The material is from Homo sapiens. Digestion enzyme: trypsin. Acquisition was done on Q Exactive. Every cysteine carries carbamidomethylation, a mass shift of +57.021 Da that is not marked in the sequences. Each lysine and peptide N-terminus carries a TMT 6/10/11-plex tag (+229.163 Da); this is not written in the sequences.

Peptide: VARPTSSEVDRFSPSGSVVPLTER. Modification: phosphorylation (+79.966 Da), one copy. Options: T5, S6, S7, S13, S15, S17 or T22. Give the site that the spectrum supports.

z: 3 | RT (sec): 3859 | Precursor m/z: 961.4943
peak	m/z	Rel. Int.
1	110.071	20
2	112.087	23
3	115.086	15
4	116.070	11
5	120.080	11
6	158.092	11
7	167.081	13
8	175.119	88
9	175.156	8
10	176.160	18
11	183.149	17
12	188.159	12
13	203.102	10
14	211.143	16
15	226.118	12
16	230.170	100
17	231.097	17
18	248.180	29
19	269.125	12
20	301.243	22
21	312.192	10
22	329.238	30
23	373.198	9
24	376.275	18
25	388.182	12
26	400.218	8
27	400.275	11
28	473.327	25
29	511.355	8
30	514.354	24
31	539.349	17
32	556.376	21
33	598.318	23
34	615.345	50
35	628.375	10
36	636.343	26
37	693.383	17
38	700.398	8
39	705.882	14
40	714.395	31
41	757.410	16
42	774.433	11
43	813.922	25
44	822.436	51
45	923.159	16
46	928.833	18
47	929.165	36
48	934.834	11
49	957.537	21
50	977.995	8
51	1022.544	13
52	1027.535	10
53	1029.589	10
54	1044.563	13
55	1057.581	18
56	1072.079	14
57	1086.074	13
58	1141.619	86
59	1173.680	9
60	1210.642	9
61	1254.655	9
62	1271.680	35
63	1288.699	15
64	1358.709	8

S13 is the modified position, so the peptide reads VARPTSSEVDRFS[Phospho]PSGSVVPLTER. y10 at 1044.563 and y11 at 1141.619 will fit S13 but will not fit S15. The assignment to S13 agrees with y9 at 957.537, y10 at 1044.563 and y11 at 1141.619, while the assignment to S17 does not. On the basis of b10 2+ at 636.343, b11 2+ at 714.395 and b10 at 1271.680, the site that fits is S13, not S7.

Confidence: 99%
Interpreted peaks: 112.087 = imm R-NH3 | 120.080 = imm F | 158.092 = y1-NH3 | 175.119 = y1 | 183.149 = int PL-CO | 203.102 = int TE-CO | 211.143 = int PL | 230.170 = intact tag | 231.097 = int TE | 301.243 = a1 | 312.192 = int PLT | 329.238 = b1 | 388.182 = y3-NH3 | 400.275 = b2 | 539.349 = b3-NH3 | 556.376 = b3 | 598.318 = y5-NH3 | 615.345 = y5 | 636.343 = b10 2+ | 705.882 = b11-NH3 2+ | 714.395 = b11 2+ | 757.410 = y14-H3PO4 2+ | 822.436 = b13-H3PO4 2+ | 928.833 = precursor-H3PO4 3+ | 929.165 = precursor-H3PO4 3+ isotope | 957.537 = y9 | 1027.535 = y10-NH3 | 1029.589 = a8 | 1044.563 = y10 | 1057.581 = b8 | 1141.619 = y11 | 1210.642 = y12-H3PO4 | 1254.655 = b10-NH3 | 1271.680 = b10